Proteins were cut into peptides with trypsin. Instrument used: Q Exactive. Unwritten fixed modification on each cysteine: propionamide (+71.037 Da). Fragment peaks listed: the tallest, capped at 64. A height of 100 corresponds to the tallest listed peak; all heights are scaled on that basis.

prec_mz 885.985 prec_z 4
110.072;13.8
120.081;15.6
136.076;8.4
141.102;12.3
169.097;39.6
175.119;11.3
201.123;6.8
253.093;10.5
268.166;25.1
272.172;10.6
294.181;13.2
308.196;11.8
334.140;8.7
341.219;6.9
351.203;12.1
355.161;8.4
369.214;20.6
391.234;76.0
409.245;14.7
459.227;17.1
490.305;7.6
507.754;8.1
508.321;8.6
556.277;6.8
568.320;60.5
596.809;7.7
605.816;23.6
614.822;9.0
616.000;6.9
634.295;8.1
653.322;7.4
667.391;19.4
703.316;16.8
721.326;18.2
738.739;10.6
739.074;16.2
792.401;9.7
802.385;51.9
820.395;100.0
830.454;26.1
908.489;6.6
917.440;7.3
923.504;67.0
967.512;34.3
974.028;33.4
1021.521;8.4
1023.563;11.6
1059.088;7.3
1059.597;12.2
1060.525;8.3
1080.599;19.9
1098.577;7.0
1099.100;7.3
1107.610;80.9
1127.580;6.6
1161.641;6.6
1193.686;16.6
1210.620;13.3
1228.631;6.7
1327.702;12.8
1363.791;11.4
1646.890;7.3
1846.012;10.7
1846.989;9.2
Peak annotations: 110.072 imm H; 136.076 imm Y; 141.102 internal-PA-CO; 169.097 internal-PA; 175.119 y1; 201.123 internal-TV; 253.093 internal-HD; 268.166 internal-VPA; 272.172 y2; 294.181 internal-VPP; 308.196 internal-PPI; 355.161 internal-PEQ; 369.214 internal-TVPA; 409.245 internal-PPIT; 459.227 b9++; 507.754 b10++; 568.320 y5; 605.816 b12-H2O++; 614.822 b12++; 616.000 y16+++; 634.295 b6; 653.322 internal-PEQQGI; 667.391 y6; 703.316 b7-H2O; 721.326 b7; 738.739 y20+++; 739.074 y20+++ M+1; 792.401 a8; 802.385 b8-H2O; 820.395 b8; 830.454 y7; 917.440 b9; 923.504 y16++; 967.512 y8; 974.028 y17++; 1023.563 y18++; 1059.088 y19++; 1059.597 y19++ M+1; 1080.599 y9; 1099.100 y20-NH3++; 1107.610 y20++; 1127.580 b11; 1193.686 y10; 1210.620 b12-H2O; 1228.631 b12; 1327.702 b13; 1363.791 y12; 1846.012 y16
Likeliest peptide: VPNHDASVPPITVPAVTPEQQGIIIHYVPAQPR
Match confidence: almost certain, 99%
Elemental formula: C161H254N44O46
Theoretical neutral mass: 3539.8889 Da
Matched intensity: 83%
Bond coverage: 21 of 32
Measured neutral mass: 3539.911 Da